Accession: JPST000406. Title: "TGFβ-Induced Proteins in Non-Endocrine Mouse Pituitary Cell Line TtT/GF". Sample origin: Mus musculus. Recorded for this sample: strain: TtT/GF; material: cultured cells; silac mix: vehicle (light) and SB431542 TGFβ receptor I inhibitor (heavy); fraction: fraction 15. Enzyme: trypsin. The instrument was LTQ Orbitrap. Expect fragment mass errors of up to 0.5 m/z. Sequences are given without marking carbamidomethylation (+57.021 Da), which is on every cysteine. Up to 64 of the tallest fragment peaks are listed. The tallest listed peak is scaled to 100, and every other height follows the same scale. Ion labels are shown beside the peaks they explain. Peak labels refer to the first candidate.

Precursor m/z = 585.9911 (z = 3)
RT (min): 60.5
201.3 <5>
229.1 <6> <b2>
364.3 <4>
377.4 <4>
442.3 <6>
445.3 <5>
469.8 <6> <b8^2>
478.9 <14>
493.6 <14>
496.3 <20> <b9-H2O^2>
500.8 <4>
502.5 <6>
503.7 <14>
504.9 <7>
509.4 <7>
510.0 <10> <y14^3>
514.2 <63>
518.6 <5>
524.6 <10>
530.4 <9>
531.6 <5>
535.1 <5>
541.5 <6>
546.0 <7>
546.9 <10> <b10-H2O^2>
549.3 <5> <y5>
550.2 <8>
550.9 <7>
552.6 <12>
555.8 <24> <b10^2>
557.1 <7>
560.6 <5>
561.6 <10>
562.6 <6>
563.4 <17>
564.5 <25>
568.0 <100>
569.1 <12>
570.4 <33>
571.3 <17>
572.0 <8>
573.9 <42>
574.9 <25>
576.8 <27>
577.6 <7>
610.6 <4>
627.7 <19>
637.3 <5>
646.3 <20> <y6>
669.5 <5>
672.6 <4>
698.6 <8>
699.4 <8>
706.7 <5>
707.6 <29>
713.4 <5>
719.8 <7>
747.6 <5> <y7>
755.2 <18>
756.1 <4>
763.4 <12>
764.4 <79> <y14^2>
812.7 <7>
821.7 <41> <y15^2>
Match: IDICNHQGATPLVLAK(+6) (99%)
Modified residues: a heavy SILAC label on K16
Elemental formula: C70[13C]6H128N22O23S
Calculated mass: 1754.9445 Da
Mass error: +4.0 ppm
From protein: Ankyrin repeat domain-containing protein 46 (Ankrd46, Q8BTZ5)
Species: Mus musculus
Observed mass: 1754.951 Da
Residues whose order the peaks leave open: I3-G8, L12-K16